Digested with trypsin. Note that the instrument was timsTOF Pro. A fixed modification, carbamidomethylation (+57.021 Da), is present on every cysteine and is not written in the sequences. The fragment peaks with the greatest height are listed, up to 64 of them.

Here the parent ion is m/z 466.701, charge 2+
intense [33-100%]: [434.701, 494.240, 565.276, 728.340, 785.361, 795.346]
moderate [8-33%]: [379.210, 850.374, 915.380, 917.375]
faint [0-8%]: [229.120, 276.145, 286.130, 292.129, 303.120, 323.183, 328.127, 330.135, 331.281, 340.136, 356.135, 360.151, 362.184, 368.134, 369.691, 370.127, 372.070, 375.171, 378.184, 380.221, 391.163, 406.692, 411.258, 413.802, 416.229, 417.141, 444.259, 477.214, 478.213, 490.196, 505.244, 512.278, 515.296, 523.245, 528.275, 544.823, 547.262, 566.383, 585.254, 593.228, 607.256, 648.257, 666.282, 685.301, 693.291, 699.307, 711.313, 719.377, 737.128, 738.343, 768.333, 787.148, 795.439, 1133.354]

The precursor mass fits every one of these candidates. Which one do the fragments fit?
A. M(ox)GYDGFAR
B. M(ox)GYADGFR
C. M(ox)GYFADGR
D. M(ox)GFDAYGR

The answer is M(ox)GYADGFR, option B. The number of matched b and y ions is 4 for A, 6 for B, 4 for C and 2 for D.

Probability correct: 0.99
Fragment assignments: 292.129 -> GYA internal, 340.136 -> a3, 362.184 -> y3-NH3, 368.134 -> b3, 375.171 -> b4-CH4SO, 379.210 -> y3, 391.163 -> ADGF internal, 434.701 -> precursor-CH4SO^2, 477.214 -> y4-NH3, 490.196 -> b5-CH4SO, 494.240 -> y4, 547.262 -> y5-H2O, 565.276 -> y5, 711.313 -> y6-NH3, 728.340 -> y6, 768.333 -> y7-NH3, 785.361 -> y7